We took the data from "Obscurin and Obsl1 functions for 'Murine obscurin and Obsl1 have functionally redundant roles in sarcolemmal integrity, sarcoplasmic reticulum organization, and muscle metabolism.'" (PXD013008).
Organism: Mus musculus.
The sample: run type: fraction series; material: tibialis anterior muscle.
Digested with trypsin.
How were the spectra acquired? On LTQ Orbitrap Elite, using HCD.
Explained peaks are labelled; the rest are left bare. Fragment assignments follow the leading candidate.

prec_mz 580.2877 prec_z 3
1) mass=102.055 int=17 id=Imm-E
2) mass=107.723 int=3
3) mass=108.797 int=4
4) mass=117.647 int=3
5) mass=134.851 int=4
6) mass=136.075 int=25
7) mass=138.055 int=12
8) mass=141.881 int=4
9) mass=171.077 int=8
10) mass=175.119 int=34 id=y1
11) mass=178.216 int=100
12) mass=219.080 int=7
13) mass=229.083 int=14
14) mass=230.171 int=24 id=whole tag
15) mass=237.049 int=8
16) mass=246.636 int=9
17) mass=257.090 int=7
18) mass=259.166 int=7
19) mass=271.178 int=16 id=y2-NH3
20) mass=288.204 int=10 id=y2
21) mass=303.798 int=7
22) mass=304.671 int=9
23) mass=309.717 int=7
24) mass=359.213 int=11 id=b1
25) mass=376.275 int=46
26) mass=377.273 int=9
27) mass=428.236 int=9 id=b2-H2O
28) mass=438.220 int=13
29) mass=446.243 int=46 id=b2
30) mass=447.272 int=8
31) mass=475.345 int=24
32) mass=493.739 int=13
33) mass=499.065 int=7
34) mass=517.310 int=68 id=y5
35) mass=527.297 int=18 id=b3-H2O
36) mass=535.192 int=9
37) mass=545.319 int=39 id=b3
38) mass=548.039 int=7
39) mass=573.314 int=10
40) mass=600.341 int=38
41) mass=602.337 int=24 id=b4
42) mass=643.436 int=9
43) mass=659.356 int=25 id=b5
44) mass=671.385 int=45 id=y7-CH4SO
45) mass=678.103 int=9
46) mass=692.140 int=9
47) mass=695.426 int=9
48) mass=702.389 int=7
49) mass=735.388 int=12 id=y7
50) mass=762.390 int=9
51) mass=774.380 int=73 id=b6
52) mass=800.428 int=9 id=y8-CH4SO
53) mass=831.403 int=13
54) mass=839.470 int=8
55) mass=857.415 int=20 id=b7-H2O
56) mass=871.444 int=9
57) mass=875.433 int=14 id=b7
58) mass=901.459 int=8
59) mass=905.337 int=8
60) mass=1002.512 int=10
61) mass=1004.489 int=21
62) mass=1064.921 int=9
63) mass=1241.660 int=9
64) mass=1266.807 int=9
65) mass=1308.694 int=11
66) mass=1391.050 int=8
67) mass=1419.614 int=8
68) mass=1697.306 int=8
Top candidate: (tmt)-ESVGGDTEAM(ox)ASALR
Est. probability: 99%
Modifications: a TMT 6/10/11-plex tag on the N-terminus and oxidation on M10; Precursor error: +0.4 ppm; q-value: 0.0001; Protein's organism: Mus musculus; Observed mass: 1737.841 Da